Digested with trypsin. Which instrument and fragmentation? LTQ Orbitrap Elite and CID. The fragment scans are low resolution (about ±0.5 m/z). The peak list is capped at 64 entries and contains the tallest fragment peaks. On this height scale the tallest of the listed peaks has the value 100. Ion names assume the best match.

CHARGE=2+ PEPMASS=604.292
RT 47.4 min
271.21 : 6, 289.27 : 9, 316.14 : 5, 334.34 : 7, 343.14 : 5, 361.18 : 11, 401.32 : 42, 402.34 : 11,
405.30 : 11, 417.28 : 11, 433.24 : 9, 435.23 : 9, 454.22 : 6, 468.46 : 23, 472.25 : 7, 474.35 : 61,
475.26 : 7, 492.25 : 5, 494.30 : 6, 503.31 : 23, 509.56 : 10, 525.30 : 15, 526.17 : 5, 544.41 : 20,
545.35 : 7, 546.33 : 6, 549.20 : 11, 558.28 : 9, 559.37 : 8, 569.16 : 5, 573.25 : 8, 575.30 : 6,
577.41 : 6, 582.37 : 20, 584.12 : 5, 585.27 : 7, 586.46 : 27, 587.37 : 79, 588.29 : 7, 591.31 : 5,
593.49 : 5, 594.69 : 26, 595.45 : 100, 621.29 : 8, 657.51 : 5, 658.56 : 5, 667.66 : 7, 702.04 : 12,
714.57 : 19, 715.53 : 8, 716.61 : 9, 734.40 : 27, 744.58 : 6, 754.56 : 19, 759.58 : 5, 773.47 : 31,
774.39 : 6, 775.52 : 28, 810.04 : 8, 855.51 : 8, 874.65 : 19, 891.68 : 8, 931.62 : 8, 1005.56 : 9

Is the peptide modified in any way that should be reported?
None to report.

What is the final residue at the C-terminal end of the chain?
R, that is, arginine.

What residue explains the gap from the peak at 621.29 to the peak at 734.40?
Here the gap is 113.11, a match for leucine or isoleucine (L/I) with its residue mass of 113.08.

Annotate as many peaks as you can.
271.21 y(2)-H2O, 289.27 y(2), 316.14 b(3)-H2O, 417.28 y(3), 435.23 b(4), 474.35 y(4), 475.26 y(4) 13C, 503.31 y(8)++, 587.37 y(5), 588.29 y(5) 13C, 595.45 p-H2O++, 621.29 b(5), 734.40 b(6), 773.47 y(6), 774.39 y(6) 13C, 874.65 y(7), 1005.56 y(8)

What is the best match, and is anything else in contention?
* AMMTWIGQNR (0.99)

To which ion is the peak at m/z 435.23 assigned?
At m/z 435.23 the ion is b(4), which denotes the first 4 residues (AMMT), charge 1+.